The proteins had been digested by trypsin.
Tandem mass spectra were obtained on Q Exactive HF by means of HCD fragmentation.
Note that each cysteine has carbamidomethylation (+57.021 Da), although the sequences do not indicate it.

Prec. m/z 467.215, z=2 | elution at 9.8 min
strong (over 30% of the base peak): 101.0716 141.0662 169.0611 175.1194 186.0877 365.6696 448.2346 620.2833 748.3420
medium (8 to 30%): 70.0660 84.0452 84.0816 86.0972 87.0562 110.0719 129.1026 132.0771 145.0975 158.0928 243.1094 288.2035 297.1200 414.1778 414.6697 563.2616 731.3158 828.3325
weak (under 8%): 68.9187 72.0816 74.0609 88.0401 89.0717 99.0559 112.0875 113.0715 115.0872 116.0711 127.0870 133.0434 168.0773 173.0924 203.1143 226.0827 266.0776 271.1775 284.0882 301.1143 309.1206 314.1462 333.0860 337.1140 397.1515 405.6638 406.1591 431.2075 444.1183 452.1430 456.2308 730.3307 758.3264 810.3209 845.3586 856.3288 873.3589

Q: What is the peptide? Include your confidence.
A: ANQGDCLR
Conf.: 0.99

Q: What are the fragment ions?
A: 620.2833 = y5+; 175.1194 = y1+; 448.2346 = y3+; 186.0877 = b2+; 365.6696 = y6-H2O++; 101.0716 = Imm-Q; 169.0611 = b2-NH3+; 748.3420 = y6+; 288.2035 = y2+; 563.2616 = y4+; 731.3158 = y6-NH3+; 84.0452 = Imm-Q-NH3; 158.0928 = a2+; 86.0972 = Imm-L/I; 297.1200 = b3-NH3+; 87.0562 = Imm-N; 243.1094 = int(NQ); 88.0401 = Imm-D; 133.0434 = Imm-C(cam); 730.3307 = y6-H2O+; 112.0875 = Imm-R-NH3; 301.1143 = int(QGD); 431.2075 = y3-NH3+; 314.1462 = b3+; 271.1775 = y2-NH3+; 333.0860 = int(GDC); 845.3586 = y7-NH3+; 168.0773 = b2-H2O+

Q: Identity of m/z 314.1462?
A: You are looking at b3+ at m/z 314.1462, which corresponds to the first 3 residues (ANQ), charge 1+.

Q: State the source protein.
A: Plastocyanin-like domain-containing protein (NITINOP_0723, A0A0S4KVS0), residues 185 to 192.